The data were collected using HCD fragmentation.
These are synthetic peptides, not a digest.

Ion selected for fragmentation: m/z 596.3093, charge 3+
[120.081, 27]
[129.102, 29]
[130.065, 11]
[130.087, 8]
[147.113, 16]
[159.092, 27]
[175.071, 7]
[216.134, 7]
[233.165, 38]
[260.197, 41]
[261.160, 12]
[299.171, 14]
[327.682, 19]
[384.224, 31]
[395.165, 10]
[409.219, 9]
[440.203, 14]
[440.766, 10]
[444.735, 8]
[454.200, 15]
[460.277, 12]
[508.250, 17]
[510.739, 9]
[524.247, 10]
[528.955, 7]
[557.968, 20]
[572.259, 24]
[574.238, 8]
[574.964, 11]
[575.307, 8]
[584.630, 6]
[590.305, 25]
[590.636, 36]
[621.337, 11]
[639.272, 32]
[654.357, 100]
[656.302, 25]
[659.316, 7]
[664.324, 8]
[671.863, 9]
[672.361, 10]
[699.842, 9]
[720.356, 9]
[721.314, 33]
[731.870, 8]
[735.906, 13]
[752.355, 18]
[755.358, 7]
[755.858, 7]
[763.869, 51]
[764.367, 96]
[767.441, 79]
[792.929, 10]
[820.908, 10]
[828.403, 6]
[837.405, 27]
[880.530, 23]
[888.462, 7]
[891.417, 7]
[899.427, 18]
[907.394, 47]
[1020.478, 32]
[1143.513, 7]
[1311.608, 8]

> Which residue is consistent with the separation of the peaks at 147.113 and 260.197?
The distance between the peaks is 113.084, which fits the residue mass of leucine or isoleucine (L/I), 113.084.

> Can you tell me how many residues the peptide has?
Number of residues: 15.

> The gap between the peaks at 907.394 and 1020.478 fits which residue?
Peak-to-peak difference 113.084; matches leucine or isoleucine (L/I), residue mass 113.084.

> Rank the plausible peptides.
DSNKEFWLLGHAEIK (confidence 0.99)

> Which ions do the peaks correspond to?
120.081,imm F
129.102,y1-H2O+
130.087,y1-NH3+
147.113,y1+
159.092,imm W
175.071,a2+
260.197,y2+
299.171,y5++
327.682,y6++
384.224,y7++
395.165,int GHAE
440.766,y8++
454.200,b7++
460.277,y4+
510.739,b8++
528.955,y13+++
557.968,y14+++
590.305,p-H2O+++
590.636,p-NH3+++
654.357,y6+
664.324,b11++
671.863,y11++
672.361,y11++ isotope
699.842,b12++
721.314,b6+
735.906,y12++
755.358,b13-H2O++
755.858,b13-NH3++
764.367,b13++
767.441,y7+
792.929,y13++
820.908,b14++
880.530,y8+
907.394,b7+
1020.478,b8+